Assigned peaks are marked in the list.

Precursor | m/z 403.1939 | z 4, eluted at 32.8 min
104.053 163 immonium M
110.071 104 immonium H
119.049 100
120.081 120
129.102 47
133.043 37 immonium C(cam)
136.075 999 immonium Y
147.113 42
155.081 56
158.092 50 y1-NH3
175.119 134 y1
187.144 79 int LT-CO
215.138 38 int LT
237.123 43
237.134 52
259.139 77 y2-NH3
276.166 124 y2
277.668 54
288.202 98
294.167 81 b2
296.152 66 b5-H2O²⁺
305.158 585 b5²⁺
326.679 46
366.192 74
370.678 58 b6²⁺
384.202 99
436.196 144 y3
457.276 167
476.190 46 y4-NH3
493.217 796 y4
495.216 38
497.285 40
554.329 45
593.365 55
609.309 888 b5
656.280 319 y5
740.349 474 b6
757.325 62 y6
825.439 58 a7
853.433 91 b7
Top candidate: RHLSDMLTYGC[+57.0215]TR
Certainty: confident, 99%
Modifications: carbamidomethylation on C11
Elemental formula: C66H108N22O21S2
Theoretical neutral mass: 1608.7501 Da
Share of listed intensity explained: 82%
Cleavages seen: 9 of 12
Species: Homo sapiens
Looks chimeric with: HVFLTGPPGVGK/3 at m/z 403.56, with 147.113: y1, 237.134: b2, 384.202: b3, 457.276: y5, 497.285: b4, 554.329: y6

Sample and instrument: The analysed material came from Homo sapiens. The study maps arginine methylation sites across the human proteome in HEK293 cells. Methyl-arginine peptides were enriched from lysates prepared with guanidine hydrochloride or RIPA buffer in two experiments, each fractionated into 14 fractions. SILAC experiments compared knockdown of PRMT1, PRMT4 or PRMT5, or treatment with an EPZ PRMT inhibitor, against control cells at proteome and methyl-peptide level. Experimental condition: strain: HEK293; material: cells; extract: total proteome; method: SILAC labelling; fraction: 01. Protein digestion was performed with trypsin. Ions fragmented via HCD.